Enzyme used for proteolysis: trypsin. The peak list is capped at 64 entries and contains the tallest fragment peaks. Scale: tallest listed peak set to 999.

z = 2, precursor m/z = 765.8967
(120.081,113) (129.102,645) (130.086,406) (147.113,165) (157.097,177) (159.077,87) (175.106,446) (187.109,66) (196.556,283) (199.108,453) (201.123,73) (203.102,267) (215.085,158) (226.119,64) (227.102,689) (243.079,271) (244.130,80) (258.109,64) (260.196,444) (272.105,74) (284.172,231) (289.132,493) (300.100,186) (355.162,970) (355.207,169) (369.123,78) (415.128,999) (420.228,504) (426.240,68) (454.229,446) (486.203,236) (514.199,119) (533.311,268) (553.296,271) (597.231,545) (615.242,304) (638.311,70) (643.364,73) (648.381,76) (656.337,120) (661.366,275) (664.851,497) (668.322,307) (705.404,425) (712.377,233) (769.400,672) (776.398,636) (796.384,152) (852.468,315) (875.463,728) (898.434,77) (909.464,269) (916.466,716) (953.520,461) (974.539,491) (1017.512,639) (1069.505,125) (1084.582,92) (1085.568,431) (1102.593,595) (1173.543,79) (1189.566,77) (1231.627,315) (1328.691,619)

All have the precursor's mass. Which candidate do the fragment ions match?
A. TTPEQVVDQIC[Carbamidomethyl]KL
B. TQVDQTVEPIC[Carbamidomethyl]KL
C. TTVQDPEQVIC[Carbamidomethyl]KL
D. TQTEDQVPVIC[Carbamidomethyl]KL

Candidate A. Ion matches (b and y): 12 for A, 3 for B, 6 for C and 3 for D.

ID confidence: 99%
Identified fragments:
260.196  y2+
420.228  y3+
533.311  y4+
661.366  y5+
776.398  y6+
875.463  y7+
974.539  y8+
1102.593  y9+
1231.627  y10+
1328.691  y11+
664.851  y11++
203.102  b2+
1084.582  y9-H2O+
1085.568  y9-NH3+
638.311  b6-H2O+
175.106  a2+
355.162  PEQ internal
454.229  PEQV internal
553.296  PEQVV internal
668.322  PEQVVD internal